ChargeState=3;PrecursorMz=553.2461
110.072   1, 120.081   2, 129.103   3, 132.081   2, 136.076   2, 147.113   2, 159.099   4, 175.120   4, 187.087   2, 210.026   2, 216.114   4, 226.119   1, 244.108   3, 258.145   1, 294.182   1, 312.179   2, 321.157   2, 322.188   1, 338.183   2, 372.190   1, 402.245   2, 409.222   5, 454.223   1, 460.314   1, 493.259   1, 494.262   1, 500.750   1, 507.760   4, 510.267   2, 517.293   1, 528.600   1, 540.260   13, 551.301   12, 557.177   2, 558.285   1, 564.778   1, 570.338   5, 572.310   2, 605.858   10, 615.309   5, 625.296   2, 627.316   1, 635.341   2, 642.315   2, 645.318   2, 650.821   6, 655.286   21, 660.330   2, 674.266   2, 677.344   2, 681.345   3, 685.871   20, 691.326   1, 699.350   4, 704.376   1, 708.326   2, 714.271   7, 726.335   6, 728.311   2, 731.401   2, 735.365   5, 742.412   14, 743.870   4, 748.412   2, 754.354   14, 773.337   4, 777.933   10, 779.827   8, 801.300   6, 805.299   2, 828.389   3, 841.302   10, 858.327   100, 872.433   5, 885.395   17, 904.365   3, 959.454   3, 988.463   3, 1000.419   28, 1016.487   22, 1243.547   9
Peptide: VGEEDKDMVDMAYR
P(correct): 0.99
PTMs: none
Formula: C68H108N18O26S2
Mass error: +2.5 ppm
Intensity explained: 28%
Backbone bonds with an ion: 10 of 13
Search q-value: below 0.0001
Neutral mass: 1656.716 Da
Order not fixed by the main ion series: G2-E4, D5-K6
Marked peaks: 1000.419 [y8], 655.286 [y5], 885.395 [y7], 754.354 [y6], 540.260 [y4], 1243.547 [y10], 779.827 [y13++], 409.222 [y3], 773.337 [b7], 175.120 [y1], 129.103 [a2], 904.365 [b8], 321.157 [y2-NH3], 136.076 [Y immonium], 338.183 [y2], 258.145 [a3]

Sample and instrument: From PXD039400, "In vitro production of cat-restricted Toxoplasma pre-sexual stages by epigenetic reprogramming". The study covers Homo sapiens and Toxoplasma gondii RH. Sample details: strain: RH AP2XII-1 mAID / AP2XI-2 mAID; material: infected human foreskin fibroblast cells; genotype: AP2XII-1 and AP2XI-2 conditional double knockdown (auxin-inducible degron); treatment: indole-3-acetic acid (AP2 depletion); time: 48 h; medium: DMEM with 10% fetal bovine serum. Protease used: trypsin. Instrument of acquisition: Q Exactive HF.